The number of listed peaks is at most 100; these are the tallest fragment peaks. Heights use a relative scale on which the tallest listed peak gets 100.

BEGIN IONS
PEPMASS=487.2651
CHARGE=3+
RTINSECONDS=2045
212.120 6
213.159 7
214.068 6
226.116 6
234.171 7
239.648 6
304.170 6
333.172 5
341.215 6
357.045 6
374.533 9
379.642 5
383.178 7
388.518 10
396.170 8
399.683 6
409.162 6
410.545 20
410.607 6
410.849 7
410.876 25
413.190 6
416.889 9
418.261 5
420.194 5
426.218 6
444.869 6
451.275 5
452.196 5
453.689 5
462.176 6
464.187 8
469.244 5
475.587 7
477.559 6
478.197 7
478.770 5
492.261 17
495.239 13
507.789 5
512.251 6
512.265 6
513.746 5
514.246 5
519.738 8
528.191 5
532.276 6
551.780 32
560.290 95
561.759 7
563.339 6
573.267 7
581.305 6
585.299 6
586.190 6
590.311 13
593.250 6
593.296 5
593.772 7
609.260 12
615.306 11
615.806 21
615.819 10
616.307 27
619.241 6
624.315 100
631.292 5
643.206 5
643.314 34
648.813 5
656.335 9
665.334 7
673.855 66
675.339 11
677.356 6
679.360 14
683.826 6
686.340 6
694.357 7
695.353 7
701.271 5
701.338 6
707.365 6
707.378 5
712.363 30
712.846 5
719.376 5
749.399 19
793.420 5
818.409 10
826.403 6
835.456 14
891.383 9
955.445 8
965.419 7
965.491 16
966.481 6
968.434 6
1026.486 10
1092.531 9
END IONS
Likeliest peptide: LVQHFVEEFRR (confidence 0.99)
Monoisotopic mass: 1458.7732 Da | Mass error: +0.2 ppm | Bonds covered: 6 of 10 | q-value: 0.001 | Measured neutral mass: 1458.773 Da | Order not shown by the fragments: H4-F5, V6-E7, F9-R11
Ions assigned: b2 (213.159), y3^2 (239.648), y4^2 (304.170), b3 (341.215), int. QHF (413.190), int. VQHF (512.265), y8-17^2 (551.780), y8^2 (560.290), y4-17 (590.311), y9-18^2 (615.306), y9-17^2 (615.806), y9-17^2 iso1 (616.307), y9^2 (624.315), y10-17^2 (665.334), y10^2 (673.855), b6-17 (707.378), y6-17 (818.409), y6 (835.456), b8-17 (965.491)

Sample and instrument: The sample was prepared from Adineta vaga. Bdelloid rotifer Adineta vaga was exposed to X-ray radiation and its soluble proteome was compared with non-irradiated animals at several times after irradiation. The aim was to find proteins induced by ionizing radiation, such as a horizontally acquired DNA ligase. Conditions of this sample: material: whole animal soluble protein extract. Protease for the digest: trypsin. Data acquired on timsTOF Pro.